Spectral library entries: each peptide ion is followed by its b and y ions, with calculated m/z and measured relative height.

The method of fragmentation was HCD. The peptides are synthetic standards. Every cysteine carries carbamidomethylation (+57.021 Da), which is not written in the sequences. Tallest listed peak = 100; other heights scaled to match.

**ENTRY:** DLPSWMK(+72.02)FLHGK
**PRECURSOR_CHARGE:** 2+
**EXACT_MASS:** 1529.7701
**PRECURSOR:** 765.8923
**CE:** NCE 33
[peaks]
147.113 = 10 [y1]
204.134 = 49 [y2]
229.118 = 23 [b2]
326.171 = 6 [b3]
341.193 = 88 [y3]
401.235 = 2 [y6++]
413.203 = 3 [b4]
454.277 = 35 [y4]
466.755 = 3 [y7++]
559.794 = 18 [y8++]
599.282 = 5 [b5]
601.346 = 53 [y5]
603.310 = 16 [y9++]
651.837 = 100 [y10++]
708.379 = 3 [y11++]
730.323 = 3 [b6]
801.462 = 77 [y6]
932.502 = 96 [y7]
1077.507 = 7 [b8]
1118.582 = 69 [y8]
1205.614 = 95 [y9]
1302.666 = 61 [y10]

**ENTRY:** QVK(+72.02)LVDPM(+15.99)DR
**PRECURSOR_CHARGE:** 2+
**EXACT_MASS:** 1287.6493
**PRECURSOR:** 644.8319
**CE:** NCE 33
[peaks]
175.119 = 48 [y1]
228.134 = 13 [b2]
290.146 = 3 [y2]
428.250 = 16 [b3]
531.268 = 3 [y8++]
534.234 = 100 [y4]
541.334 = 4 [b4]
580.803 = 2 [y9++]
649.261 = 22 [y5]
748.329 = 39 [y6]
861.413 = 30 [y7]
1061.530 = 29 [y8]
1160.598 = 3 [y9]

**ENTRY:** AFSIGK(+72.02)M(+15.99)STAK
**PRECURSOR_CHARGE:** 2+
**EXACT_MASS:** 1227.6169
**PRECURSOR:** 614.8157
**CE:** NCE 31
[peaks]
147.113 = 100 [y1]
218.150 = 10 [y2]
219.113 = 73 [b2]
306.145 = 61 [b3]
319.198 = 7 [y3]
377.194 = 20 [y6++]
405.705 = 9 [y7++]
406.230 = 33 [y4]
462.247 = 21 [y8++]
505.763 = 6 [y9++]
506.244 = 5 [b9++]
541.763 = 3 [b10++]
553.265 = 30 [y5]
579.297 = 9 [y10++]
753.381 = 6 [y6]
810.403 = 96 [y7]
823.402 = 1 [b7]
923.487 = 25 [y8]
1010.519 = 49 [y9]

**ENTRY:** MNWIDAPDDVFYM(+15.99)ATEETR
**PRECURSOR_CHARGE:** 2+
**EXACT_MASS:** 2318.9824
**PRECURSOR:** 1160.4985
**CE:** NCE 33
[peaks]
175.119 = 94 [y1]
246.091 = 100 [b2]
276.167 = 32 [y2]
432.170 = 44 [b3]

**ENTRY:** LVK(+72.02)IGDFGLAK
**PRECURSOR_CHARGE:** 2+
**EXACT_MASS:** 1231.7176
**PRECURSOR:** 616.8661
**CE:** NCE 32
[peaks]
147.113 = 100 [y1]
213.160 = 22 [b2]
218.150 = 14 [y2]
268.166 = 32 [y5++]
331.234 = 2 [y3]
388.255 = 11 [y4]
413.276 = 32 [b3]
510.790 = 14 [y9++]
535.324 = 12 [y5]
560.324 = 5 [y10++]
650.351 = 4 [y6]
707.372 = 58 [y7]
820.456 = 54 [y8]
902.498 = 1 [b8]
1015.582 = 2 [b9]
1020.572 = 51 [y9]

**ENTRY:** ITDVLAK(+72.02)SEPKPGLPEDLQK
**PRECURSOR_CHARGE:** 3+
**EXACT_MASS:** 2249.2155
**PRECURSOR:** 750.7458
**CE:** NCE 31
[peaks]
138.089 = 2 [y2++]
147.113 = 52 [y1]
215.139 = 96 [b2]
275.171 = 31 [y2]
330.166 = 79 [b3]
388.255 = 14 [y3]
429.234 = 41 [b4]
498.772 = 2 [y9++]
503.282 = 9 [y4]
542.318 = 6 [b5]
562.819 = 12 [y10++]
563.803 = 3 [b10++]
611.346 = 27 [y11++]
632.325 = 5 [y5]
675.867 = 11 [y12++]
676.377 = 1 [b12++]
719.383 = 21 [y13++]
729.378 = 69 [y6]
813.472 = 1 [b7]
819.441 = 30 [y14++]
854.959 = 90 [y15++]
911.501 = 100 [y16++]
961.036 = 42 [y17++]
996.536 = 80 [y9]
1018.549 = 15 [y18++]
1029.546 = 3 [b9]
1052.562 = 6 [b19++]
1069.073 = 39 [y19++]
1124.631 = 7 [y10]
1221.684 = 25 [y11]
1350.726 = 2 [y12]
1351.747 = 2 [b12]
1437.758 = 7 [y13]

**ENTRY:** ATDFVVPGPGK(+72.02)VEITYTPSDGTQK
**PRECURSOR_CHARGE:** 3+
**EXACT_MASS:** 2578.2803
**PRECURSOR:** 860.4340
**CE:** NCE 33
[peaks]
147.113 = 16 [y1]
173.092 = 7 [b2]
275.171 = 7 [y2]
288.119 = 24 [b3]
366.680 = 6 [y7++]
376.219 = 5 [y3]
417.204 = 2 [y8++]
433.241 = 30 [y4]
435.187 = 22 [b4]
534.256 = 42 [b5]
548.267 = 8 [y5]
633.324 = 19 [b6]
635.299 = 13 [y6]
732.352 = 100 [y7]
819.915 = 4 [y14++]
833.400 = 38 [y8]
896.952 = 9 [y16++]
973.989 = 67 [y18++]
996.463 = 36 [y9]
1023.523 = 11 [y19++]
1097.511 = 47 [y10]
1141.589 = 5 [b11]
1210.595 = 22 [y11]
1339.638 = 29 [y12]
1369.700 = 3 [b13]
1438.706 = 13 [y13]

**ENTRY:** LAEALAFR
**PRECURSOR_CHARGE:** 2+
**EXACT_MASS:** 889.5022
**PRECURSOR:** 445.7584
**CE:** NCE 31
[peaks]
175.119 = 25 [y1]
185.128 = 70 [b2]
253.658 = 3 [y4++]
289.176 = 6 [y5++]
314.171 = 13 [b3]
322.187 = 13 [y2]
385.208 = 6 [b4]
393.224 = 34 [y3]
498.292 = 1 [b5]
506.309 = 32 [y4]
569.329 = 1 [b6]
577.346 = 50 [y5]
706.388 = 100 [y6]
716.398 = 1 [b7]
777.425 = 50 [y7]